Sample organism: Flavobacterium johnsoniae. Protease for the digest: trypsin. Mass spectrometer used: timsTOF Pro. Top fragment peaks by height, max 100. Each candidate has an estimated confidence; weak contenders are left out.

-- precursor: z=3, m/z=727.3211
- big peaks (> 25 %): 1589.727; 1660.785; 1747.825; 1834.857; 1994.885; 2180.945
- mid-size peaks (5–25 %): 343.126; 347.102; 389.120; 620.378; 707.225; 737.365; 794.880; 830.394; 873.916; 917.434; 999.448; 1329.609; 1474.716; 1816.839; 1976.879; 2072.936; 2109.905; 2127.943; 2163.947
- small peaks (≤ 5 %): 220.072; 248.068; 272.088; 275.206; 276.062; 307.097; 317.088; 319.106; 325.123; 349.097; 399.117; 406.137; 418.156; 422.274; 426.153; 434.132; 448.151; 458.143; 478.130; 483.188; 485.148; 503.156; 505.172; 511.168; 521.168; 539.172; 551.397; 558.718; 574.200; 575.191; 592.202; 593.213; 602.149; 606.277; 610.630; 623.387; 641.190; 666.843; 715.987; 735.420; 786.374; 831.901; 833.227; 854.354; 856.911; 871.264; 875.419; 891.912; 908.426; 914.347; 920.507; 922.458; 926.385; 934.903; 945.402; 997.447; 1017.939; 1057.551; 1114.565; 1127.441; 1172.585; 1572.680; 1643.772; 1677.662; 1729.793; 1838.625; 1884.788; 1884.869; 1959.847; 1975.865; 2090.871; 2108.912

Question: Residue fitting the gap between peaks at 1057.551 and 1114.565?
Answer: The residue matching the gap of 57.014 is glycine (G), residue mass 57.021.

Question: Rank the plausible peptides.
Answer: ADC(+57.02)SSADGSSAGGHWNPTFKK
Estimated confidence: near certain
Lower-ranked matches: none

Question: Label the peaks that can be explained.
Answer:
m/z 275.206: y2
m/z 422.274: y3
m/z 620.378: y5
m/z 920.507: y7
m/z 1057.551: y8
m/z 1114.565: y9
m/z 737.365: y14(2+)
m/z 794.880: y15(2+)
m/z 830.394: y16(2+)
m/z 873.916: y17(2+)
m/z 917.434: y18(2+)
m/z 997.447: y19(2+)
m/z 2108.912: y20
m/z 347.102: b3
m/z 434.132: b4
m/z 521.168: b5
m/z 592.202: b6
m/z 707.225: b7
m/z 786.374: y15-17(2+)
m/z 1729.793: y17-17
m/z 1816.839: y18-17
m/z 908.426: y18-18(2+)
m/z 1975.865: y19-18
m/z 1976.879: y19-17
m/z 2090.871: y20-18
m/z 503.156: b5-18
m/z 574.200: b6-18
m/z 319.106: a3
m/z 406.137: a4

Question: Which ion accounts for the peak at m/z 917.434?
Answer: The annotation at m/z 917.434 is y18(2+), which stands for the last 18 residues (SSADGSSAGGHWNPTFKK), charge 2+.